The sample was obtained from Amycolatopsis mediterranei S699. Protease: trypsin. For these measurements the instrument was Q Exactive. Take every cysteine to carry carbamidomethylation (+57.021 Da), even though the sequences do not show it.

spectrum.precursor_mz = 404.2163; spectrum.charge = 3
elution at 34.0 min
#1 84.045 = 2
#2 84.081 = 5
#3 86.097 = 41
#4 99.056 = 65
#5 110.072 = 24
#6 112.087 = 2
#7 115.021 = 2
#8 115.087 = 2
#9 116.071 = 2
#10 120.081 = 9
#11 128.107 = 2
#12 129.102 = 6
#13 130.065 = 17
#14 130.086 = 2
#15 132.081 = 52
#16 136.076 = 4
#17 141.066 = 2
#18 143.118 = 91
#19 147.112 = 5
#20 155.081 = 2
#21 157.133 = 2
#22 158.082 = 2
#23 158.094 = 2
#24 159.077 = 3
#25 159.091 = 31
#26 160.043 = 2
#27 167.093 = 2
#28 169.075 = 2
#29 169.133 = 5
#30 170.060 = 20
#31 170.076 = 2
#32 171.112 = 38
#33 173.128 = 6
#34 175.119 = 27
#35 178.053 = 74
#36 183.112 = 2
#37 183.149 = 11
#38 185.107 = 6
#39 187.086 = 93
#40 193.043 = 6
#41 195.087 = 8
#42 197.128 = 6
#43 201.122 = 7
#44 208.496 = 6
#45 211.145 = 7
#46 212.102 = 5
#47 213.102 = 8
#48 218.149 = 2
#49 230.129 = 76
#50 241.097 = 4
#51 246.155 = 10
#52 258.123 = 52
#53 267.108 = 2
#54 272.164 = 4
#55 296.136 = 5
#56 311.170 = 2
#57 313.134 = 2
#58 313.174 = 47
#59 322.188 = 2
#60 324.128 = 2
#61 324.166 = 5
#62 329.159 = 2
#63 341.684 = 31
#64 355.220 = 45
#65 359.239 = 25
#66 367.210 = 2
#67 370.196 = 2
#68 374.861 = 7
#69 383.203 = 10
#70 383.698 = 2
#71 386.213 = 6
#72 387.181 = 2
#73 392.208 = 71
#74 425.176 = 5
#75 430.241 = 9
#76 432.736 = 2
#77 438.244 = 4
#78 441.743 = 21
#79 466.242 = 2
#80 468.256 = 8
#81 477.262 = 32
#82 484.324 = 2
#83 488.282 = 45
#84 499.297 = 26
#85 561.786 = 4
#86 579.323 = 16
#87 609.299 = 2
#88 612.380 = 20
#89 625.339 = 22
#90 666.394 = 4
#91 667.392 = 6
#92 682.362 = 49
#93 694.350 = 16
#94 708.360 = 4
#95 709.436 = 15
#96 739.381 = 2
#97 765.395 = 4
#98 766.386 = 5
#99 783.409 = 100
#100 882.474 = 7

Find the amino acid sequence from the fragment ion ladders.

Precursor: m/z 404.2163; charge: 3+; neutral mass: 1209.627 Da.

Reading from the C-terminal end, the y series starts at water plus a proton (19.018):
y1 175.119: +156.101 = R
y2 246.155: +71.036 = A
y3 359.239: +113.084 = L/I
y4 488.282: +129.043 = E
y5 625.339: +137.057 = H
y6 682.362: +57.023 = G
y7 783.409: +101.047 = T
y8 882.474: +99.065 = V
Difference between MH+ and the last y ion: 328.16 = an unread stretch

b ladder, starting at 1.007 for a proton, read from the N-terminus:
b2 258.123: +257.116 = a mass that would fit A + W, or E + Q
b3 329.159: +71.036 = A

Result: {257.116}AVTGHELAR, incomplete where a mass is shown. L stands for leucine or isoleucine, which have the same mass.

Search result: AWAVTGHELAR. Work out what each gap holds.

- AW: calculated 257.116, observed 257.116
The whole peptide comes to 1209.625 Da, against 1209.627 measured.

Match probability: 98%
Fragment annotation:
m/z 84.045: Imm-E-18
m/z 86.097: Imm-L/I
m/z 110.072: Imm-H
m/z 112.087: Imm-R-17
m/z 141.066: TG-18 internal
m/z 143.118: AV-28 internal
m/z 158.094: y1-17
m/z 159.077: TG internal
m/z 159.091: Imm-W
m/z 167.093: GH-28 internal
m/z 171.112: AV internal
m/z 173.128: VT-28 internal
m/z 175.119: y1
m/z 183.112: VT-18 internal
m/z 195.087: GH internal
m/z 201.122: VT internal
m/z 230.129: a2
m/z 246.155: y2
m/z 258.123: b2
m/z 267.108: HE internal
m/z 296.136: TGH internal
m/z 313.174: y5^2
m/z 324.128: GHE internal
m/z 329.159: b3
m/z 341.684: y6^2
m/z 359.239: y3
m/z 383.203: y7-18^2
m/z 383.698: y7-17^2
m/z 392.208: y7^2
m/z 425.176: TGHE internal
m/z 432.736: y8-18^2
m/z 441.743: y8^2
m/z 468.256: y9-18^2
m/z 477.262: y9^2
m/z 488.282: y4
m/z 561.786: y10-17^2
m/z 625.339: y5
m/z 682.362: y6
m/z 765.395: y7-18
m/z 766.386: y7-17
m/z 783.409: y7
m/z 882.474: y8